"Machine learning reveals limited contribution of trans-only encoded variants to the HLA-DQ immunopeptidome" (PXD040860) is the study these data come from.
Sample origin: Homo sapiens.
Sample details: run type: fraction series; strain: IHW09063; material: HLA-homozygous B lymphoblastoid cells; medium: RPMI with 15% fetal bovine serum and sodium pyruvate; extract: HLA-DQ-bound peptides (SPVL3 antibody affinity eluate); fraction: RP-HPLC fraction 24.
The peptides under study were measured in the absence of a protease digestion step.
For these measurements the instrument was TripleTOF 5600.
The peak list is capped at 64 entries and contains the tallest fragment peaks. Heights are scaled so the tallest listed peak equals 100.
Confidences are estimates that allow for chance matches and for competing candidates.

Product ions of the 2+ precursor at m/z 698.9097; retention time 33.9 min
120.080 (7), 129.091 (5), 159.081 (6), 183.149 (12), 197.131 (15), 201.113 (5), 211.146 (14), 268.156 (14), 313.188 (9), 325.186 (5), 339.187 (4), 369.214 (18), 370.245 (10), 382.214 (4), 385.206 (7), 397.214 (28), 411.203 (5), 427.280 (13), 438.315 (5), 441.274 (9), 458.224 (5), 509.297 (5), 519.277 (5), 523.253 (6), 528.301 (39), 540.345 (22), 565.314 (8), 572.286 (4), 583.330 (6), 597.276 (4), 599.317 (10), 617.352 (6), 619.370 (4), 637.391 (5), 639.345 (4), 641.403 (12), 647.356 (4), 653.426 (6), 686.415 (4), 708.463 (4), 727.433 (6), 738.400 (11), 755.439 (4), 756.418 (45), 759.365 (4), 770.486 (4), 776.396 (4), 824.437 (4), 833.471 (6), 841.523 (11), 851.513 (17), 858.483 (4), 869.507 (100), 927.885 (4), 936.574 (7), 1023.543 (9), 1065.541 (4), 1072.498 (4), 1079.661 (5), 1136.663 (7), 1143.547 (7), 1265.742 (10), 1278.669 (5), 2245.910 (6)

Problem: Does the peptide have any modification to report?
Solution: None to report.

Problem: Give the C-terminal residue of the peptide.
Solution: Leucine or isoleucine (L/I)

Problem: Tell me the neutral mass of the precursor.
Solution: Evaluating 2 × (m/z − 1.00728) gives 1395.805 Da.

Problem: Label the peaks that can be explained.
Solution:
y(5) 528.301
b(4) 370.245
b(5) +A 441.274
b(6) +V 540.345
b(7) +T 641.403
b(8) +D 756.418
b(9) +I 869.507
b(11) +PL 1079.661
b(12) +G 1136.663
b(13) +E 1265.742
b(8)-H2O 738.400
b(9)-H2O 851.513
a(9) 841.523
IP-CO internal 183.149
IP internal 211.146
GIAA internal 313.188

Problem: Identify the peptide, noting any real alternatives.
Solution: KGIAAVTDIPLGEI (prob. 99%)

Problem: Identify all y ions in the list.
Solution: y5.

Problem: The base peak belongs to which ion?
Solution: m/z 869.507 = b(9); the first 9 residues (KGIAAVTDI), charge 1+.

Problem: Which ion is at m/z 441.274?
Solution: m/z 441.274 is assigned as b(5), that is, the first 5 residues (KGIAA), charge 1+.